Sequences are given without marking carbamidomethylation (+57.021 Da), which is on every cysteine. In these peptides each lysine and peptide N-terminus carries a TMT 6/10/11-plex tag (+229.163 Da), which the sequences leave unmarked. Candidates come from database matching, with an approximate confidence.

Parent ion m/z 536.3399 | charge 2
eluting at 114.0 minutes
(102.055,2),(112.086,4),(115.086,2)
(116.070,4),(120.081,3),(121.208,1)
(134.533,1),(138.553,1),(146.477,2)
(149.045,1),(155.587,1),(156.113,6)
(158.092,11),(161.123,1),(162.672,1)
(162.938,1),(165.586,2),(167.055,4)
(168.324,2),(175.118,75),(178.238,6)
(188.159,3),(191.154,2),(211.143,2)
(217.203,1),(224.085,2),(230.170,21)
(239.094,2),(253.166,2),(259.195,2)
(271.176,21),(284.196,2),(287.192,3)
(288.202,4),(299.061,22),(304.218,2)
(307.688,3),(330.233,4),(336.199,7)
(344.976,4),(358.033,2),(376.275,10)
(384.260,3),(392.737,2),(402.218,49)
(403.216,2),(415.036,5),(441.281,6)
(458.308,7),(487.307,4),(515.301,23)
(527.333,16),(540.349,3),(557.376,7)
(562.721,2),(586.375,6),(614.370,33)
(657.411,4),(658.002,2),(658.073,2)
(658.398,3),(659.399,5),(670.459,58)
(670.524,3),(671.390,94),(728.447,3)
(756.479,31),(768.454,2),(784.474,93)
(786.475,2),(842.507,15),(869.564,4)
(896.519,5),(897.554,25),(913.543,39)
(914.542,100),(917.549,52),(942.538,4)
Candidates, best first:
  GDLVGLLR [confident]
PTMs: only the fixed ones
Molecular formula: C45[13C]4H87N12[15N]O13
Theoretical neutral mass: 1070.6651 Da
Error: +0.2 ppm
Explained intensity: 63%
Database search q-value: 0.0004
Protein: Phospholysine phosphohistidine inorganic pyrophosphate phosphatase (LHPP, A0ABI7WQA4)
Location: 62-69
Species: Felis catus
Precursor neutral mass: 1070.665 Da
Stretches of unproven order: none
Ion assignments:
- 112.09: imm(R-17)
- 158.09: y1-17
- 175.12: y1
- 230.17: whole tag
- 259.20: a1
- 271.18: y2-17
- 284.20: int GLL
- 287.19: b1
- 288.20: y2
- 384.26: y3-17
- 402.22: b2
- 441.28: y4-17
- 458.31: y4
- 487.31: a3
- 515.30: b3
- 527.33: precursor-18^2
- 540.35: y5-17
- 557.38: y5
- 586.38: a4
- 614.37: b4
- 670.46: y6
- 671.39: b5
- 756.48: a6
- 768.45: y7-17
- 784.47: b6
- 869.56: a7
- 897.55: b7

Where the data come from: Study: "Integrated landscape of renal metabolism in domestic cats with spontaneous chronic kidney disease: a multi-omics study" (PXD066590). Species sampled: Felis catus. Sample conditions: material: kidney cortex. The digestion used trypsin. Mass spectrometer: Orbitrap Fusion Lumos.